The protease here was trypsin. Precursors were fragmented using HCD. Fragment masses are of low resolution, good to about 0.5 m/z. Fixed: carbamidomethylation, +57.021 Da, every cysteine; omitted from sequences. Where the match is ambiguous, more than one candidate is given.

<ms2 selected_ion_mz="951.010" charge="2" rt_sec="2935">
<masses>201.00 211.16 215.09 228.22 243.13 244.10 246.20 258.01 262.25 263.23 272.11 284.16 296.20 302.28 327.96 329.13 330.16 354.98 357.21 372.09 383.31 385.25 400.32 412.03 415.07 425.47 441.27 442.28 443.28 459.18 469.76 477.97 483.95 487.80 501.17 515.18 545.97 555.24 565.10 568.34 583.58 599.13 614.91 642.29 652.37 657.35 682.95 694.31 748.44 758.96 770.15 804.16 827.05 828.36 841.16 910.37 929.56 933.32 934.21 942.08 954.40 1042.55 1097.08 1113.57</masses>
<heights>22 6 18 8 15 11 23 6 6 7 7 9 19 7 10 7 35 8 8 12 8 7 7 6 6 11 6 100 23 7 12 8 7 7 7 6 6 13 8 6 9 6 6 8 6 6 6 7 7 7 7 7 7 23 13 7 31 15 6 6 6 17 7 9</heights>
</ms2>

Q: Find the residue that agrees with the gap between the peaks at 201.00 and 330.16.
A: Observed difference: 129.16. Matching residue: glutamate (E). Residue mass: 129.04.

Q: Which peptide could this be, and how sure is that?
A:
* SLEIEESALTGESIPVVK [0.99]

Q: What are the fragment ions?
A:
246.20 → y2 +VK
442.28 → y4 +PV
555.24 → y5 +I
642.29 → y6 +S
828.36 → y8 +GE
929.56 → y9 +T
1042.55 → y10 +L
1113.57 → y11 +A
201.00 → b2 +SL
330.16 → b3 +E
228.22 → y2-H2O
841.16 → b8-H2O
954.40 → b9-H2O
415.07 → a4
942.08 → precursor-H2O++

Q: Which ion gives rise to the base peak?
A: m/z 442.28 is labelled y4, which refers to the last 4 residues (PVVK), charge 1+.

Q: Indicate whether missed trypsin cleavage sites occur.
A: Missed cleavages: none.

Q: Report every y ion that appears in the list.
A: y2, y4, y5, y6, y8, y9, y10 and y11.